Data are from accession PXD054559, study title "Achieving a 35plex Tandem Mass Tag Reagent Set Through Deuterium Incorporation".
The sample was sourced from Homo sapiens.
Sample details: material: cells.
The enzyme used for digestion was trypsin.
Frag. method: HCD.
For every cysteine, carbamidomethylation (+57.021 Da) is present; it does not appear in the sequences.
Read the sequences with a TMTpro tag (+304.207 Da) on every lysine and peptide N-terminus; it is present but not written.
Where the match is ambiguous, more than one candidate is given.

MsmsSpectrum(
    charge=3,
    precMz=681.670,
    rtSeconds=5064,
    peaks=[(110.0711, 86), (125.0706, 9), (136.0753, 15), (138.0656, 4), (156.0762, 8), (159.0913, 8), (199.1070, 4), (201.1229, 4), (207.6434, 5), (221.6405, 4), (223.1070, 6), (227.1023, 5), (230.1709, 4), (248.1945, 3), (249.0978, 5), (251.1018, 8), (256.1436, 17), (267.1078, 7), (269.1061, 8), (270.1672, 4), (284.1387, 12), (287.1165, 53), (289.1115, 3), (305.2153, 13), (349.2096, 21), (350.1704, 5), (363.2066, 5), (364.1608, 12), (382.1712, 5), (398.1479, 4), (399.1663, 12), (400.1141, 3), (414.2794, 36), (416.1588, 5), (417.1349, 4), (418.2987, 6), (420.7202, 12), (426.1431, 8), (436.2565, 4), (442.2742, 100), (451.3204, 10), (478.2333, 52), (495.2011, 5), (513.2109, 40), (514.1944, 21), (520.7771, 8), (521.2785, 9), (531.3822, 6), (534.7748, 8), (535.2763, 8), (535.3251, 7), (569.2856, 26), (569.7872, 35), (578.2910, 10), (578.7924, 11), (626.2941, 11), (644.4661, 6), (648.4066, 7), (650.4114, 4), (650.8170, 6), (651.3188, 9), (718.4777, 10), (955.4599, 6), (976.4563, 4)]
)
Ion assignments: [(287.1165, "y(2)"), (416.1588, "y(3)"), (513.2109, "y(4)"), (626.2941, "y(5)"), (442.2742, "b(1)"), (221.6405, "b(1)^2"), (270.1672, "b(2)^2"), (363.2066, "b(3)^2"), (420.7202, "b(4)^2"), (955.4599, "b(5)"), (478.2333, "b(5)^2"), (534.7748, "b(6)^2"), (578.2910, "b(7)^2"), (269.1061, "y(2)-H2O"), (398.1479, "y(3)-H2O"), (495.2011, "y(4)-H2O"), (569.2856, "b(7)-H2O^2"), (650.8170, "b(8)-H2O^2"), (414.2794, "a(1)"), (199.1070, "int. PE-CO"), (201.1229, "int. IS"), (223.1070, "int. SY-CO"), (227.1023, "int. PE"), (249.0978, "int. EH-H2O"), (251.1018, "int. SY"), (256.1436, "int. PW-CO"), (267.1078, "int. EH"), (284.1387, "int. PW"), (350.1704, "int. SYV"), (364.1608, "int. PEH"), (399.1663, "int. PWD"), (514.1944, "int. PWDD"), (110.0711, "H immonium"), (136.0753, "Y immonium"), (159.0913, "W immonium"), (305.2153, "cleaved tag"), (535.2763, "b(6)^2 iso1"), (569.7872, "b(7)-H2O^2 iso1"), (578.7924, "b(7)^2 iso1"), (651.3188, "b(8)-H2O^2 iso1")]
Assignment: HPWDDISYVLPEHM, probability 0.99
Modifications: only the fixed ones
Formula: C88[13C]7H136N20[15N]2O26S
Calculated mass: 2041.9892 Da
Intensity explained: 82%
Source protein: ATP-citrate synthase (ACLY, P53396)
Location: 1086-1099
Organism: Homo sapiens